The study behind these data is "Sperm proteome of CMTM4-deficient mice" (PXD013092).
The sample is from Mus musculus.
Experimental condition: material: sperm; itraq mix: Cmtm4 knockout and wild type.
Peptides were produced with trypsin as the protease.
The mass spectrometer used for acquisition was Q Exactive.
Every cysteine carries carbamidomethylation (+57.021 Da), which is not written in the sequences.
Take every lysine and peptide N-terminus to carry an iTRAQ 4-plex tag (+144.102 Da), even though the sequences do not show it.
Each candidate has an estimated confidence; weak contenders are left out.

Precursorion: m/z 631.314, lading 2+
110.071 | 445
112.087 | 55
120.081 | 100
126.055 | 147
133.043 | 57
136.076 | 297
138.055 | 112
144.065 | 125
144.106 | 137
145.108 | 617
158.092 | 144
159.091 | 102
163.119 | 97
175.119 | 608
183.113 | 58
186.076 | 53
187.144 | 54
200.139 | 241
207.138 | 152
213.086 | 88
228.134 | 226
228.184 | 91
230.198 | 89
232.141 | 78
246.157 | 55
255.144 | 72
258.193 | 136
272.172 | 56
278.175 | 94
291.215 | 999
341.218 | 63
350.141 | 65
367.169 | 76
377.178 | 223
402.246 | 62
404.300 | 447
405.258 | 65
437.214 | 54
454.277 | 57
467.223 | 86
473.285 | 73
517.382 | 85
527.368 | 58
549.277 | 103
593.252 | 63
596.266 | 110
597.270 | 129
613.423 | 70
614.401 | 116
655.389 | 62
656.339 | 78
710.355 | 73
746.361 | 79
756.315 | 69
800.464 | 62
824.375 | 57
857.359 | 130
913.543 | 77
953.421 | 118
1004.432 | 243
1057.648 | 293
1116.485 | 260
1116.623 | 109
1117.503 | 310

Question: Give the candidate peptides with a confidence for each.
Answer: IFTYTDSDR
P(correct): 99%

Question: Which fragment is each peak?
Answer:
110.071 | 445 ?
112.087 | 55 Imm-R-NH3
120.081 | 100 Imm-F
126.055 | 147 ?
133.043 | 57 ?
136.076 | 297 Imm-Y
138.055 | 112 ?
144.065 | 125 ?
144.106 | 137 ?
145.108 | 617 intact tag
158.092 | 144 y1-NH3
159.091 | 102 ?
163.119 | 97 ?
175.119 | 608 y1
183.113 | 58 ?
186.076 | 53 ?
187.144 | 54 ?
200.139 | 241 ?
207.138 | 152 ?
213.086 | 88 ?
228.134 | 226 ?
228.184 | 91 ?
230.198 | 89 a1
232.141 | 78 ?
246.157 | 55 ?
255.144 | 72 ?
258.193 | 136 b1
272.172 | 56 ?
278.175 | 94 ?
291.215 | 999 ?
341.218 | 63 ?
350.141 | 65 ?
367.169 | 76 ?
377.178 | 223 y3
402.246 | 62 ?
404.300 | 447 ?
405.258 | 65 b2
437.214 | 54 ?
454.277 | 57 ?
467.223 | 86 ?
473.285 | 73 ?
517.382 | 85 ?
527.368 | 58 ?
549.277 | 103 ?
593.252 | 63 y5
596.266 | 110 ?
597.270 | 129 ?
613.423 | 70 ?
614.401 | 116 ?
655.389 | 62 ?
656.339 | 78 ?
710.355 | 73 ?
746.361 | 79 ?
756.315 | 69 y6
800.464 | 62 ?
824.375 | 57 ?
857.359 | 130 y7
913.543 | 77 ?
953.421 | 118 ?
1004.432 | 243 y8
1057.648 | 293 ?
1116.485 | 260 ?
1116.623 | 109 ?
1117.503 | 310 ?

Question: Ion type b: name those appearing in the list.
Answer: b1 and b2.

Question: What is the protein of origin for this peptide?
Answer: Tectonic-like complex member MKS1 (Mks1, Q5SW45), residues 125 to 133.